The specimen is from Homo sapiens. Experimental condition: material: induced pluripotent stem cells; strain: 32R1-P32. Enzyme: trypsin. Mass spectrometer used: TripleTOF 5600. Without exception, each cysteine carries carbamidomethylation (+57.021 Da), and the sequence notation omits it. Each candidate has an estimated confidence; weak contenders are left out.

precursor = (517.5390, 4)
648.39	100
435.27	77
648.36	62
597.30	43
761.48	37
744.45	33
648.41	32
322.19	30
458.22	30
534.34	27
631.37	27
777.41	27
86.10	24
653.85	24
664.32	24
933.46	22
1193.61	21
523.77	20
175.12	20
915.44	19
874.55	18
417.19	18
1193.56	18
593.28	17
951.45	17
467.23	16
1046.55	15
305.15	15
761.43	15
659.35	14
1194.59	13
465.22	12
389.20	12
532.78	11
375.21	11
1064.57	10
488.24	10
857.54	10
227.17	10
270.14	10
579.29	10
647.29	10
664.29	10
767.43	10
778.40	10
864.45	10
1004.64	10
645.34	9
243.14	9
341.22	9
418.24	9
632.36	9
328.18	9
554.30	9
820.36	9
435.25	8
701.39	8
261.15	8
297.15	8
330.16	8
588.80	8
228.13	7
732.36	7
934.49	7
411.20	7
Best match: AQHQQALSSLELLNVLFR (99%)
Modified residues: none
Calculated mass: 2066.1273 Da
Mass error: -0.2 ppm
Cleavages seen: 13 of 17
Source protein: Myb-binding protein 1A (MYBBP1A, Q9BQG0)
Protein positions: 1077-1094
Measured neutral mass: 2066.127 Da
Fragment ions:
175.12 y1 +R
322.19 y2 +F
435.27 y3 +L
534.34 y4 +V
648.39 y5 +N
874.55 y7 +LL
465.22 b4
593.28 b5 +Q
664.32 b6 +A
777.41 b7 +L
389.20 b7^2
951.45 b9 +SS
532.78 b10^2 +L
1193.61 b11 +E
597.30 b11^2
653.85 b12^2 +L
418.24 y3-NH3
744.45 y6-NH3
857.54 y7-NH3
647.29 b6-NH3
933.46 b9-H2O
467.23 b9-H2O^2
1046.55 b10-H2O
523.77 b10-H2O^2
645.34 b12-NH3^2
701.39 b13-H2O^2
227.17 int(LL)
228.13 int(LN)
243.14 int(LE)
341.22 int(LLN)
86.10 imm(L/I)